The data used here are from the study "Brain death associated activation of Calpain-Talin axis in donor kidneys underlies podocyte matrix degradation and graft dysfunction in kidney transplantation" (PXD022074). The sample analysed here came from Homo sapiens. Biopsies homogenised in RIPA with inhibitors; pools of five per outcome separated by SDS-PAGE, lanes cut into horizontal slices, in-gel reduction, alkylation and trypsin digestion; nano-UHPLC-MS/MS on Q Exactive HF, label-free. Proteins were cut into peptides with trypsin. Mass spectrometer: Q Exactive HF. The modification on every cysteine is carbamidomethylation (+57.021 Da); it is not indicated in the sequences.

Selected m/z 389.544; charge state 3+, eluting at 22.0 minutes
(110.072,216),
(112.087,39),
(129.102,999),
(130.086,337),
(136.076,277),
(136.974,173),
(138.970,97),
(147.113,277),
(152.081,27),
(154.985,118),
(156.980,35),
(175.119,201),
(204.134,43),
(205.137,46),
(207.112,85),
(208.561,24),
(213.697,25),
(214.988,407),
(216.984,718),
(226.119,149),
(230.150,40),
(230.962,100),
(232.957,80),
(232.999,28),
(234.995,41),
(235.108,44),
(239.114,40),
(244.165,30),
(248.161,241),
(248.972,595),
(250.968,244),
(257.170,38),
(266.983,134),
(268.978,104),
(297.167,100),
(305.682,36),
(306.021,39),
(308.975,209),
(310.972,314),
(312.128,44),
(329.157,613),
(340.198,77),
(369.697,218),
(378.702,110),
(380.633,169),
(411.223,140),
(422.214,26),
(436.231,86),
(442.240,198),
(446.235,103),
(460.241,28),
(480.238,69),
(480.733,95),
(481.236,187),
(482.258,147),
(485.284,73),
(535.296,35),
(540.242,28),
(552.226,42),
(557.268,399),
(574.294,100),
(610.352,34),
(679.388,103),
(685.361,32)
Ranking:
1) RGDLDKAYTK: 99%
PTMs: none
Molecular formula: C50H83N15O17
Intensity explained: 44%
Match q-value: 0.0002
Protein: Exocyst complex component 1 (EXOC1, Q9NV70)
Residues: 695-704
Protein's organism: Homo sapiens
Marked peaks: y1 = 147.113; y2 = 248.161; y3 = 411.223; y4 = 482.258; y5 = 610.352; y5 2+ = 305.682; b3 = 329.157; b4 = 442.240; b5 = 557.268; b6 = 685.361; b7 2+ = 378.702; b8 2+ = 460.241; y1-H2O = 129.102; y1-NH3 = 130.086; y2-H2O = 230.150; y5-NH3 2+ = 297.167; b3-NH3 = 312.128; b5-NH3 = 540.242; b7-H2O 2+ = 369.697; immonium R-NH3 = 112.087; immonium Y = 136.076